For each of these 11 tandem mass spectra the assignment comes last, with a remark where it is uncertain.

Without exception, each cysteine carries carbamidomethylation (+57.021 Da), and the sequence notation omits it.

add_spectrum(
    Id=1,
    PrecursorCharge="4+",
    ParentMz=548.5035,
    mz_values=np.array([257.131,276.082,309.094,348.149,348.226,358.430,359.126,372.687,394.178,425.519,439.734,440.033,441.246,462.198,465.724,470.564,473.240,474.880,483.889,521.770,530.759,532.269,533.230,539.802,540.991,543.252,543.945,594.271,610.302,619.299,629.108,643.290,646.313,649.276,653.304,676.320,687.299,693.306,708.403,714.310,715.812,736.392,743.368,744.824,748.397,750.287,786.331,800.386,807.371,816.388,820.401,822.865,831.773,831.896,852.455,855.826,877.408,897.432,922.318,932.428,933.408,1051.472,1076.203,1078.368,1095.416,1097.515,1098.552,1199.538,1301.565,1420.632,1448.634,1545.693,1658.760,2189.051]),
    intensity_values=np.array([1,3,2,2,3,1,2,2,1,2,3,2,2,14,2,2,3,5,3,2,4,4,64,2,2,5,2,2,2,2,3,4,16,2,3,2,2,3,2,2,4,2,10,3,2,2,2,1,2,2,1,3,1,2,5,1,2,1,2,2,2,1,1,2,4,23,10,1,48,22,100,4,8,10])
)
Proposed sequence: none found

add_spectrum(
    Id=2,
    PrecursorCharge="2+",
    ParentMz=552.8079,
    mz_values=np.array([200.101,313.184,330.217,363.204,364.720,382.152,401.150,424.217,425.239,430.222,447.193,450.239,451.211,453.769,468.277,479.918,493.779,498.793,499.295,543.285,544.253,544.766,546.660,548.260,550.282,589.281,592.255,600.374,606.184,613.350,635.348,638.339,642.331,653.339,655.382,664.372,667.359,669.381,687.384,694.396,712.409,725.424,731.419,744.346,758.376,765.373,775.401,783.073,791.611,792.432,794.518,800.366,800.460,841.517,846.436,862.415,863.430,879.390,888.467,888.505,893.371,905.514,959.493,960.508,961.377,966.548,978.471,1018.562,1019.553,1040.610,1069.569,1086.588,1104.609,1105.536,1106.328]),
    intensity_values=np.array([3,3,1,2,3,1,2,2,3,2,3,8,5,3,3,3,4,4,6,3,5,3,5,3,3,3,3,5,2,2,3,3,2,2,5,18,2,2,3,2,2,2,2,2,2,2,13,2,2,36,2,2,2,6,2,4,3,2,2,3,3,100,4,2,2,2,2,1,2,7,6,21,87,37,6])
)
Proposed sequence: AQLQK[hydroxyisobutyryl]GM[Oxidation]VK
Certainty: strong
Theoretical neutral mass: 1103.6009 Da | Matched intensity: 56%
Annotated peaks:
| m/z | ion |
|---|---|
| 450.239 | y4 |
| 664.372 | y5 |
| 792.432 | y6 |
| 905.514 | y7 |
| 200.101 | b2 |
| 313.184 | b3 |
| 655.382 | b5 |
| 712.409 | b6 |
| 430.222 | b7^2 |
| 600.374 | y5-CH4SO |
| 775.401 | y6-NH3 |
| 841.517 | y7-CH4SO |
| 424.217 | b4-NH3 |
| 694.396 | b6-H2O |
| 1104.609 | parent |

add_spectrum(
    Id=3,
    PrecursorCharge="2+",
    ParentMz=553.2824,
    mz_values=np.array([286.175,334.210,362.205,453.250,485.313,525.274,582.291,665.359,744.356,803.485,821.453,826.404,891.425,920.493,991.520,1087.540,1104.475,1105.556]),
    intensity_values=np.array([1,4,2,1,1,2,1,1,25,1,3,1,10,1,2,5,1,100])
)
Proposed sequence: K[hydroxyisobutyryl]FYEAFSK
Certainty: weak
Annotated peaks:
| m/z | ion |
|---|---|
| 744.356 | y6 |
| 891.425 | y7 |
| 362.205 | b2 |
| 525.274 | b3 |
| 334.210 | a2 |
| 1105.556 | parent |

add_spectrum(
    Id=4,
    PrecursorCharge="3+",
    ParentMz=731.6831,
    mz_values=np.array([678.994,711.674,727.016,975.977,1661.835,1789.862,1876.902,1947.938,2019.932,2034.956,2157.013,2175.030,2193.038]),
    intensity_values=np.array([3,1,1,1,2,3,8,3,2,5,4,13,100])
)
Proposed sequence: GTSASEK[hydroxyisobutyryl]VCEWKEPEELK
Certainty: very weak
Lower-ranked matches: GTSASEKVCEWK[hydroxyisobutyryl]EPEELK - very weak
Annotated peaks under the best match:
| m/z | ion |
|---|---|
| 1789.862 | y13 |
| 1876.902 | y14 |
| 1947.938 | y15 |
| 2034.956 | y16 |
| 678.994 | y16^3 |
| 2193.038 | parent |

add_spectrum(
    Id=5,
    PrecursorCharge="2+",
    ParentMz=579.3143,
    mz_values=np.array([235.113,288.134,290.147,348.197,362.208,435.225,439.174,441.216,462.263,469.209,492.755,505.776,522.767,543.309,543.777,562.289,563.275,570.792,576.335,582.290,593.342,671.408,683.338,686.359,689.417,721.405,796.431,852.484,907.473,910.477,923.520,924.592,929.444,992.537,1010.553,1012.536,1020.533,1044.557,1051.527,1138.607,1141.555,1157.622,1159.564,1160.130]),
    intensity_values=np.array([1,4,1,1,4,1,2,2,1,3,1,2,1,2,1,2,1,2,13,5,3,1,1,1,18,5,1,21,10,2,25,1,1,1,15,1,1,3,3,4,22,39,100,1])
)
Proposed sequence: FSAYIK[hydroxyisobutyryl]NTK
Certainty: strong
Theoretical neutral mass: 1156.6128 Da | Matched intensity: 48% | From protein: Chloride intracellular channel protein 5 (Clic5, Q8BXK9)
Annotated peaks:
| m/z | ion |
|---|---|
| 362.208 | y3 |
| 576.335 | y4 |
| 689.417 | y5 |
| 852.484 | y6 |
| 923.520 | y7 |
| 462.263 | y7^2 |
| 1010.553 | y8 |
| 505.776 | y8^2 |
| 469.209 | b4 |
| 582.290 | b5 |
| 796.431 | b6 |
| 910.477 | b7 |
| 671.408 | y5-H2O |
| 992.537 | y8-H2O |
| 288.134 | b3-H2O |
| 441.216 | a4 |
| 570.792 | parent-NH3^2 |
| 1157.622 | parent |
| 435.225 | internal-SAYI |

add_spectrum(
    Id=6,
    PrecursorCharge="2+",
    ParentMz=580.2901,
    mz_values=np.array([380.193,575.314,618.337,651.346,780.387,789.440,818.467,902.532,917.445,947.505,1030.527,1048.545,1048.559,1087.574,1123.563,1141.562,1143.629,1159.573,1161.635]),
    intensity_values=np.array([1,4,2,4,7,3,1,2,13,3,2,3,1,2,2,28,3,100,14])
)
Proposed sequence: ELHEK[hydroxyisobutyryl]FDR
Certainty: weak
Annotated peaks:
| m/z | ion |
|---|---|
| 651.346 | y4 |
| 780.387 | y5 |
| 917.445 | y6 |
| 1030.527 | y7 |
| 380.193 | b3 |
| 1159.573 | parent |

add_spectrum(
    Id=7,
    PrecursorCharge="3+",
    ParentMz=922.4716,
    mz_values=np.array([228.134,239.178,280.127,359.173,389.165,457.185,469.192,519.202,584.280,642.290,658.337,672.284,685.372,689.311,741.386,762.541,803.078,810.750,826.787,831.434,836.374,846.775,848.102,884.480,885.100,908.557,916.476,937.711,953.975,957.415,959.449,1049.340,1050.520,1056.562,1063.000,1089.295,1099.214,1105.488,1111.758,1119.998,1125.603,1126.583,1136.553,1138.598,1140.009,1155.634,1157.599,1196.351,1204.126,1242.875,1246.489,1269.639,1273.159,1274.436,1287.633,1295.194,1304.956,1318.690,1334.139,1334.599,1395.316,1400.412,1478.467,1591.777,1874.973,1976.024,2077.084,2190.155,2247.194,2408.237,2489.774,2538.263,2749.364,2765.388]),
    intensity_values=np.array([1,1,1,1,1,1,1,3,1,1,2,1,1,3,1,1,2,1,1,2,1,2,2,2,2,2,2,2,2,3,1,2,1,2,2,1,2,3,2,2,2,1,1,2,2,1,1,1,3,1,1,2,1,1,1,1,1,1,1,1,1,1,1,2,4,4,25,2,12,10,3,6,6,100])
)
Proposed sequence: INMCGLTTK[hydroxyisobutyryl]NLDYVATSIHEAVTK
Certainty: weak
Annotated peaks:
| m/z | ion |
|---|---|
| 884.480 | y8 |
| 1056.562 | y10 |
| 1155.634 | y11 |
| 1318.690 | y12 |
| 1874.973 | y16 |
| 1976.024 | y17 |
| 2077.084 | y18 |
| 2190.155 | y19 |
| 2247.194 | y20 |
| 1204.126 | y21^2 |
| 803.078 | y21^3 |
| 2538.263 | y22 |
| 1269.639 | y22^2 |
| 228.134 | b2 |
| 359.173 | b3 |
| 519.202 | b4 |
| 689.311 | b6 |
| 1138.598 | y11-NH3 |
| 672.284 | b6-NH3 |
| 916.476 | parent-H2O^3 |
| 2765.388 | parent |

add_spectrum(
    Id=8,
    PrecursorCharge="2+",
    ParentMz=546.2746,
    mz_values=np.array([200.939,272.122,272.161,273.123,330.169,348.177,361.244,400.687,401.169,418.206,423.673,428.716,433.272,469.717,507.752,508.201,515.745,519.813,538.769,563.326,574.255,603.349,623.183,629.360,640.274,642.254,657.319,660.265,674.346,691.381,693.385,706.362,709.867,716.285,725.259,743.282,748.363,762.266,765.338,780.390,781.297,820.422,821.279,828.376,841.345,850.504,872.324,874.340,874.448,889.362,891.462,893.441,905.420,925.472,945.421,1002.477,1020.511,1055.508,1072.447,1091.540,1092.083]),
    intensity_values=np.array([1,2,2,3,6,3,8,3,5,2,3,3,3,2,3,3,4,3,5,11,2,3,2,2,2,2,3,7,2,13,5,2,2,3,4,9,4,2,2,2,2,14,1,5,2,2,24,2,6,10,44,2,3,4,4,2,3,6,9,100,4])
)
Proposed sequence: AEAEQMAK[hydroxyisobutyryl]K
Certainty: moderate
Lower-ranked matches: AEAEQMAKK[hydroxyisobutyryl] - very weak
From protein: Flotillin-1 (Flot1, O08917)
Annotated peaks under the best match:
| m/z | ion |
|---|---|
| 361.244 | y2 |
| 563.326 | y4 |
| 691.381 | y5 |
| 820.422 | y6 |
| 891.462 | y7 |
| 1020.511 | y8 |
| 272.122 | b3 |
| 401.169 | b4 |
| 660.265 | b6 |
| 945.421 | b8 |
| 674.346 | y5-NH3 |
| 874.448 | y7-NH3 |
| 1002.477 | y8-H2O |
| 642.254 | b6-H2O |
| 1091.540 | parent |

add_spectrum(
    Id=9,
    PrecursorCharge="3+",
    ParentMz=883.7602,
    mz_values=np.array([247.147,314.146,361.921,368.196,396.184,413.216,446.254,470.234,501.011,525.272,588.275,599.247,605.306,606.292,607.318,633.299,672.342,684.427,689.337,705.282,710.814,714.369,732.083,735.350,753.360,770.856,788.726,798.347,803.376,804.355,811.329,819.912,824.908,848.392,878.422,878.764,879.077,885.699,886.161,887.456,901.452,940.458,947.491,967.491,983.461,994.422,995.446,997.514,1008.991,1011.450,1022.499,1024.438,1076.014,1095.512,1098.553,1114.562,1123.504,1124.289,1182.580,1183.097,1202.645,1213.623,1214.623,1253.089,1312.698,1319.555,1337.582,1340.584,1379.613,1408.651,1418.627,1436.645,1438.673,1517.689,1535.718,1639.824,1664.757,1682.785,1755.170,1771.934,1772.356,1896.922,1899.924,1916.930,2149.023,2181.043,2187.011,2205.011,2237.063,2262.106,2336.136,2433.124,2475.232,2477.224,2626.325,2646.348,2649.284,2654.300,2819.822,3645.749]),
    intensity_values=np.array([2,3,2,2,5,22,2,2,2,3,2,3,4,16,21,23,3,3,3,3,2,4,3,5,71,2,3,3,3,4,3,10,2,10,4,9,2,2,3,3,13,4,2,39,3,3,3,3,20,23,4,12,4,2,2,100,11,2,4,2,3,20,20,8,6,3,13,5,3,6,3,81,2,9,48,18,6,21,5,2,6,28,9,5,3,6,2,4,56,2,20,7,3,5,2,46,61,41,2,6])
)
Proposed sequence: GANAVGYTNYPDNVVFK[hydroxyisobutyryl]FCEVAK
Certainty: strong
Theoretical neutral mass: 2648.2581 Da | Matched intensity: 72%
Annotated peaks:
| m/z | ion |
|---|---|
| 446.254 | y4 |
| 606.292 | y5 |
| 753.360 | y6 |
| 967.491 | y7 |
| 1114.562 | y8 |
| 1213.623 | y9 |
| 607.318 | y9^2 |
| 1312.698 | y10 |
| 819.912 | y13^2 |
| 901.452 | y14^2 |
| 1008.991 | y16^2 |
| 2237.063 | y18 |
| 2336.136 | y19 |
| 314.146 | b4 |
| 413.216 | b5 |
| 470.234 | b6 |
| 633.299 | b7 |
| 848.392 | b9 |
| 1011.450 | b10 |
| 1337.582 | b13 |
| 1436.645 | b14 |
| 1535.718 | b15 |
| 1682.785 | b16 |
| 1896.922 | b17 |
| 1022.499 | b18^2 |
| 588.275 | y5-H2O |
| 735.350 | y6-H2O |
| 396.184 | b5-NH3 |
| 994.422 | b10-NH3 |
| 1319.555 | b13-H2O |
| 1418.627 | b14-H2O |
| 1517.689 | b15-H2O |
| 1664.757 | b16-H2O |
| 940.458 | b17-NH3^2 |
| 2187.011 | b19-NH3 |
| 605.306 | a7 |
| 983.461 | a10 |
| 1408.651 | a14 |
| 2649.284 | parent |
| 1214.623 | y9 iso1 |

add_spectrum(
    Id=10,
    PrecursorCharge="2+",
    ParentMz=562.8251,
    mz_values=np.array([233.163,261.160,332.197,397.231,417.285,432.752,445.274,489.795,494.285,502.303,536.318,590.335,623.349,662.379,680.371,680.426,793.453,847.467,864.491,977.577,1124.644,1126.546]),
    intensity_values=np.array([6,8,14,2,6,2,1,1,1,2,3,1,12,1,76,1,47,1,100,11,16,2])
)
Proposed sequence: FLALGSK[hydroxyisobutyryl]FR
Certainty: strong
Theoretical neutral mass: 1123.6390 Da | Matched intensity: 95% | From protein: Protein 4.1 (Epb41, P48193)
Annotated peaks:
| m/z | ion |
|---|---|
| 536.318 | y3 |
| 623.349 | y4 |
| 680.371 | y5 |
| 793.453 | y6 |
| 397.231 | y6^2 |
| 864.491 | y7 |
| 432.752 | y7^2 |
| 977.577 | y8 |
| 261.160 | b2 |
| 332.197 | b3 |
| 502.303 | b5 |
| 847.467 | y7-NH3 |
| 233.163 | a2 |
| 1124.644 | parent |

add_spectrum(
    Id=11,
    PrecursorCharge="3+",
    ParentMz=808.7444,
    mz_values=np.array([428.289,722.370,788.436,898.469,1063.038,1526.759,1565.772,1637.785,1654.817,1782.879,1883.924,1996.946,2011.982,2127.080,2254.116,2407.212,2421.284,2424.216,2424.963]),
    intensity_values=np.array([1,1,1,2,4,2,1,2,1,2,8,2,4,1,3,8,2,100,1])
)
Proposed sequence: GLELQTQQSK[Lactyl]HQDASCLPALK
Certainty: strong
Theoretical neutral mass: 2423.2115 Da | Matched intensity: 91% | From protein: Presequence protease, mitochondrial (Pitrm1, Q8K411)
Annotated peaks:
| m/z | ion |
|---|---|
| 428.289 | y4 |
| 788.436 | y7 |
| 1526.759 | y13 |
| 1654.817 | y14 |
| 1782.879 | y15 |
| 1883.924 | y16 |
| 2011.982 | y17 |
| 1063.038 | y18^2 |
| 2254.116 | y19 |
| 898.469 | b8 |
| 1565.772 | b13 |
| 1996.946 | b17 |
| 1637.785 | y14-NH3 |
| 2424.216 | parent |

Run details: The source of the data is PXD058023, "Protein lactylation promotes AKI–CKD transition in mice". Material from Mus musculus was analysed. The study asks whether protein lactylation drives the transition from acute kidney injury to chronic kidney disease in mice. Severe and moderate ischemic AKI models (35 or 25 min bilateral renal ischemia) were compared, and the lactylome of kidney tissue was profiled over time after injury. Proteins were proteolysed with trypsin. The data come from timsTOF Pro. Charge deconvolution was applied to those fragments whose charge was readable.